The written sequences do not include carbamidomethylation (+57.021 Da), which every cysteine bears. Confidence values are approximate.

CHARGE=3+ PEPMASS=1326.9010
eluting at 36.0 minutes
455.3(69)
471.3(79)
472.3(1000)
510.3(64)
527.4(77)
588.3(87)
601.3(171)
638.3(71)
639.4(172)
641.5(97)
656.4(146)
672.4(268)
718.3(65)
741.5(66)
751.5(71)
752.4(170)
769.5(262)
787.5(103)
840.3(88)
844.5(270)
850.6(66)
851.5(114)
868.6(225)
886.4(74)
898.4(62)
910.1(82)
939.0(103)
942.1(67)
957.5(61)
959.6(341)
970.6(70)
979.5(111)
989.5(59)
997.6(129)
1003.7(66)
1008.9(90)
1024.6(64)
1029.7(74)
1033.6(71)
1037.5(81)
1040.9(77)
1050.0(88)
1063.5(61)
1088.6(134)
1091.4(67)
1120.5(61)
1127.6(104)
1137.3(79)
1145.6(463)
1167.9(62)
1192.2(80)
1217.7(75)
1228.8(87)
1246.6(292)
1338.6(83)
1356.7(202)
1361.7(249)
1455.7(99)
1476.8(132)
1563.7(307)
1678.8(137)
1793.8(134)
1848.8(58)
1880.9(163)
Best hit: QVALDEIVEEDDVAAGVESESDDSDDTGEDGDAEPTVR (prob. 0.99)
Modified residues: none
Elemental formula: C159H248N42O77
Monoisotopic mass: 3977.6781 Da
Precursor mass error: +0.8 ppm
Matched intensity: 72%
Precursor neutral mass: 3977.681 Da
Order not fixed by the main ion series: Q1-D5, E10-D12, A14-E18, S19-E20, A33-E34, P35-R38
Peak annotations:
455.3(69) y4-NH3
471.3(79) ?
472.3(1000) y4
510.3(64) b5-NH3
527.4(77) b5
588.3(87) ?
601.3(171) ?
638.3(71) b6-H2O
639.4(172) b6-NH3
641.5(97) ?
656.4(146) b6
672.4(268) y6
718.3(65) ?
741.5(66) a7
751.5(71) b7-H2O
752.4(170) b7-NH3
769.5(262) b7
787.5(103) y7
840.3(88) ?
844.5(270) y8
850.6(66) b8-H2O
851.5(114) b8-NH3
868.6(225) b8
886.4(74) ?
898.4(62) ?
910.1(82) ?
939.0(103) ?
942.1(67) b18^2
957.5(61) ?
959.6(341) y9
970.6(70) ?
979.5(111) ?
989.5(59) ?
997.6(129) b9
1003.7(66) ?
1008.9(90) ?
1024.6(64) ?
1029.7(74) ?
1033.6(71) ?
1037.5(81) ?
1040.9(77) ?
1050.0(88) b20^2
1063.5(61) ?
1088.6(134) y10
1091.4(67) ?
1120.5(61) ?
1127.6(104) y11-H2O
1137.3(79) ?
1145.6(463) y11
1167.9(62) ?
1192.2(80) ?
1217.7(75) ?
1228.8(87) ?
1246.6(292) y12
1338.6(83) ?
1356.7(202) b12
1361.7(249) y13
1455.7(99) b13
1476.8(132) y14
1563.7(307) y15
1678.8(137) y16
1793.8(134) y17
1848.8(58) ?
1880.9(163) y18

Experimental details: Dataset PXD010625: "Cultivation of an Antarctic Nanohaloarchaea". Cell pellet bead-beaten in RIPA buffer; proteins separated on 3-8% Tris-acetate gel, silver-stained, sliced by size range, reduced, alkylated, trypsin-digested in gel; nanoLC-MS/MS on Orbitrap Fusion Lumos. Conditions of this sample: run type: fraction series; organism: Candidatus Nanohaloarchaeum antarcticus with Halorubrum lacusprofundi (enrichment co-culture); material: cells (whole cell protein extract); extract: SDS-PAGE gel slice, in-gel trypsin digest; fraction: gel slice 175-315 kDa. Cleaved with trypsin. MS/MS acquired on Orbitrap Fusion Lumos. Low-resolution MS/MS; allow 0.5 m/z on fragment masses.